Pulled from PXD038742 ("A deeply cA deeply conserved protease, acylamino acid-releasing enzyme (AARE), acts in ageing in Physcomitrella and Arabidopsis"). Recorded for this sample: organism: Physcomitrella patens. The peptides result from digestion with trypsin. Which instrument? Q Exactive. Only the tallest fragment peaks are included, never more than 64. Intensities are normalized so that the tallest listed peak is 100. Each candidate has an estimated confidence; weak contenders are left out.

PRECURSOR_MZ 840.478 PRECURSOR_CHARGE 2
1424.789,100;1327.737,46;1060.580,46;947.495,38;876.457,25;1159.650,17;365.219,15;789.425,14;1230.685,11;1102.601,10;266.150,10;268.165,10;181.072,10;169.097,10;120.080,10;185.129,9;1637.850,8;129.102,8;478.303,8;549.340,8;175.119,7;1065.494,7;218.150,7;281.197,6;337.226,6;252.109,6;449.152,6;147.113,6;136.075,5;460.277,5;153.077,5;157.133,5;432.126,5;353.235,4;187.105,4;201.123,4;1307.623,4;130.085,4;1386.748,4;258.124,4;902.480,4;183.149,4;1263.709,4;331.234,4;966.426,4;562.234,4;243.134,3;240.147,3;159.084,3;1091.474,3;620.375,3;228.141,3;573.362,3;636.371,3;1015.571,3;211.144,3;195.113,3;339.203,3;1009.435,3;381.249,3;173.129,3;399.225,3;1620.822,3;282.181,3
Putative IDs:
1) LAAPPAVIASPLQFER (prob. 0.99)
PTMs: none | Chemical formula: C78H126N20O21 | Intensity explained: 69% | Bonds covered: 10 of 15 | Measured neutral mass: 1678.941 Da
Marked peaks:
- y_1 +R, 175.119
- y_6, 789.425
- y_7 +S, 876.457
- y_8 +A, 947.495
- y_9 +I, 1060.580
- y_10 +V, 1159.650
- y_11 +A, 1230.685
- y_12 +P, 1327.737
- y_13 +P, 1424.789
- b_2 +LA, 185.129
- b_7, 620.375
- a_2, 157.133
- internal AP, 169.097
- internal PL-CO, 183.149
- internal PP, 195.113
- internal PL, 211.144
- internal APP, 266.150
- internal PAV, 268.165
- internal PLQ, 339.203
- internal PPAV, 365.219
- internal PAVI, 381.249
- internal PPAVI, 478.303
- internal PPAVIA, 549.340
- F immonium, 120.080